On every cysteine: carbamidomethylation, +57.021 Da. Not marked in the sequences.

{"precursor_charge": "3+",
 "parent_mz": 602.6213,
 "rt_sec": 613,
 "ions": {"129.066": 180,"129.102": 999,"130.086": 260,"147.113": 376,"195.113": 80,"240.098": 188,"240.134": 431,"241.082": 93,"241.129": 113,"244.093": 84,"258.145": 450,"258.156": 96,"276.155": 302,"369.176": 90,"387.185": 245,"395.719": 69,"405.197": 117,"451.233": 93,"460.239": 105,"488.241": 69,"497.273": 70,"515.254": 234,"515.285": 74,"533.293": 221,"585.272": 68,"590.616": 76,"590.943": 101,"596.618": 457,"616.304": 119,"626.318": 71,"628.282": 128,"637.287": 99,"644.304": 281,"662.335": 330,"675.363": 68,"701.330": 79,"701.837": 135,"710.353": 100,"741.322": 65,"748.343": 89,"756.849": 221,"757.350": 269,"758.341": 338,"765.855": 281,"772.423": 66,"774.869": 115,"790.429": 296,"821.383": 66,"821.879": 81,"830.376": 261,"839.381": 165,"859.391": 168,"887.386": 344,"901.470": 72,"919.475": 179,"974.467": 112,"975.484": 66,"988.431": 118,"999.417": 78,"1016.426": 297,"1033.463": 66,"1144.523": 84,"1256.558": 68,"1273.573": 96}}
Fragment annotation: y1-H2O (129.102); y1-NH3 (130.086); y1 (147.113); b2-NH3 (241.129); internal-EN (244.093); y2-H2O (258.145); b2 (258.156); y2 (276.155); y3-H2O (387.185); y6++ (395.719); y3 (405.197); y7-H2O++ (451.233); y7++ (460.239); b4 (515.254); y4-H2O (515.285); y4 (533.293); p-H2O+++ (596.618); a5 (616.304); b10-H2O++ (628.282); b10++ (637.287); b5 (644.304); y5 (662.335); b11++ (701.330); b6-NH3 (741.322); b12-H2O++ (756.849); b12-H2O++ M+1 (757.350); b6 (758.341); b12++ (765.855); y6-H2O (772.423); y6 (790.429); b13++ (830.376); a7 (859.391); b7 (887.386); y7-H2O (901.470); y7 (919.475); a8 (988.431); b8 (1016.426); b9 (1144.523); b10 (1273.573)
Peptide call: TREQENEEKEKEEK
Conf.: near certain
Next best: n/a
Molecular formula: C72H120N22O32
Calculated monoisotopic mass: 1804.8439 Da
Error: -1.0 ppm
Source protein: Protein phosphatase 1 regulatory subunit 12A (PPP1R12A, O14974)
Location: 719-732
Taxon: Homo sapiens
Neutral mass: 1804.842 Da
Order not shown by the fragments: T1-R2, E3-Q4

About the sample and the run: The sample was sourced from Homo sapiens. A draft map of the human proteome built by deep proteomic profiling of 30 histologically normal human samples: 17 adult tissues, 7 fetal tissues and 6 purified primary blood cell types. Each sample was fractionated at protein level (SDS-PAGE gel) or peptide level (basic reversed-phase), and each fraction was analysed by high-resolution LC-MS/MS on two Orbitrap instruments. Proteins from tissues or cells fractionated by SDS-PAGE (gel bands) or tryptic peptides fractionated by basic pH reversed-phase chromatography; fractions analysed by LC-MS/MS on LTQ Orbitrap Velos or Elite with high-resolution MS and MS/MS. Digestion was done with trypsin. Ion dissociation was performed by HCD.